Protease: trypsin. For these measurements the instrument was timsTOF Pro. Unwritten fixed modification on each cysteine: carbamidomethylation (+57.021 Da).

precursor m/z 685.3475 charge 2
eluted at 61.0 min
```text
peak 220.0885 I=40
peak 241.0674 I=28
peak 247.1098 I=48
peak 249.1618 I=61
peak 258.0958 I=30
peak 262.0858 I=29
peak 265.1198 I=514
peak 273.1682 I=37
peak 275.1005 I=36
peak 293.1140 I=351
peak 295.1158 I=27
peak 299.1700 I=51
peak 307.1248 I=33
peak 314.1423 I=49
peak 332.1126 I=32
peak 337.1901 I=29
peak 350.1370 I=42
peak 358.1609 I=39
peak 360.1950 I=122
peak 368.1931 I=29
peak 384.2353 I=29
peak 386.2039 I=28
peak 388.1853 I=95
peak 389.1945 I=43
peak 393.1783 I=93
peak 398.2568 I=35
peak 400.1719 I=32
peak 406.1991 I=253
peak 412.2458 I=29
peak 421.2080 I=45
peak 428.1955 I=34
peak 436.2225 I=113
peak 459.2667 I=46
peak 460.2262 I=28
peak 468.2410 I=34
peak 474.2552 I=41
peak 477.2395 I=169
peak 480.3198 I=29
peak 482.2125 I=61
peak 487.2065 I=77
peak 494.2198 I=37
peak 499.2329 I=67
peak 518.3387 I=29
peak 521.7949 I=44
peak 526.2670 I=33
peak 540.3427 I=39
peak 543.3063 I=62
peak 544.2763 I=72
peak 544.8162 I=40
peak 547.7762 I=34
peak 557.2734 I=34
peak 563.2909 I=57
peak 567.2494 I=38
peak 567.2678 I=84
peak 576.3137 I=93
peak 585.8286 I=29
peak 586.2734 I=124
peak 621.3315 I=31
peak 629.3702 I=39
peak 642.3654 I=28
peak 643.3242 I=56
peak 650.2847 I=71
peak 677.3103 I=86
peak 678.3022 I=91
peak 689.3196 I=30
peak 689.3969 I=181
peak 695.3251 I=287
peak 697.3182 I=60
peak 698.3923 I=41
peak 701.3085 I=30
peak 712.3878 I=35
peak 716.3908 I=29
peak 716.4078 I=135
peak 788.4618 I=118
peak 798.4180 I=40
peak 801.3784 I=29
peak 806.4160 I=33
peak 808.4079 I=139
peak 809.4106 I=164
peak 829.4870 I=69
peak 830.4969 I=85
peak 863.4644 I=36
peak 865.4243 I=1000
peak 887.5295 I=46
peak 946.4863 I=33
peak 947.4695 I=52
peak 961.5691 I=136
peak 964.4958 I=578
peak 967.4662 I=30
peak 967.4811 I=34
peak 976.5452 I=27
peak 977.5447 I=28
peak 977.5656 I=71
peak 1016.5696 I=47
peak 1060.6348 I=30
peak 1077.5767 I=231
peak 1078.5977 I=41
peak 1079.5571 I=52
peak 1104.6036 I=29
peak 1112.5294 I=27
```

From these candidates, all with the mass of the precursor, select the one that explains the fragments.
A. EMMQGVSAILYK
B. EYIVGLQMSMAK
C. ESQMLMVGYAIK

B

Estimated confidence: very strong, 99%
Identified fragments: 865.42 y8 | 964.50 y9 | 265.12 a2 | 293.11 b2 | 695.33 y6 | 406.20 b3 | 1077.58 y10 | 808.41 y7 | 436.22 y4 | 388.19 b3-H2O | 678.30 y6-NH3 | 677.31 y6-H2O | 567.27 y5 | 544.28 b5-H2O | 947.47 y9-NH3 | 299.17 int GLQ | 275.10 b2-H2O | 946.49 y9-H2O | 460.23 int LQMS